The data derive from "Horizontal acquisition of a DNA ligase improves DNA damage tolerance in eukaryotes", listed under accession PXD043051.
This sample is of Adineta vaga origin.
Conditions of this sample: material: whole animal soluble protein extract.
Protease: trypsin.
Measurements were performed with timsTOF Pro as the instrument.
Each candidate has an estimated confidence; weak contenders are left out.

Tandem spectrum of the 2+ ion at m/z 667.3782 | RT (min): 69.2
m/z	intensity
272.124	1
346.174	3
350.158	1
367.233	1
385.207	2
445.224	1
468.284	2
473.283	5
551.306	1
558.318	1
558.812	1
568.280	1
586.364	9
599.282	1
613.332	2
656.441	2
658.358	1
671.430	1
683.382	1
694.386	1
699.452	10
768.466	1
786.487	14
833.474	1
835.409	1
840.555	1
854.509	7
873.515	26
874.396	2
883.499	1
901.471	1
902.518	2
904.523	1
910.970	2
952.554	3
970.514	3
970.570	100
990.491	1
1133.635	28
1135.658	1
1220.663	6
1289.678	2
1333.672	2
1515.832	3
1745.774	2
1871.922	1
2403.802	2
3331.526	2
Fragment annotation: [(473.28, "y4"), (586.36, "y5 +I"), (699.45, "y6 +L"), (786.49, "y7 +S"), (873.52, "y8 +S"), (970.57, "y9 +P"), (1133.64, "y10 +Y"), (1220.66, "y11 +S"), (768.47, "y7-H2O"), (952.55, "y9-H2O"), (558.32, "y10-H2O^2+"), (558.81, "y10-NH3^2+"), (346.17, "b3-H2O"), (272.12, "internal PSS"), (385.21, "internal PSSL")]
What it could be:
1) LSYPSSLINALR: 99%
PTMs: none | Formula: C60H100N16O18 | Calculated monoisotopic mass: 1332.7402 Da | Precursor error: +1.3 ppm | Backbone bonds with an ion: 8 of 11 | Stretches of unproven order: N9-R12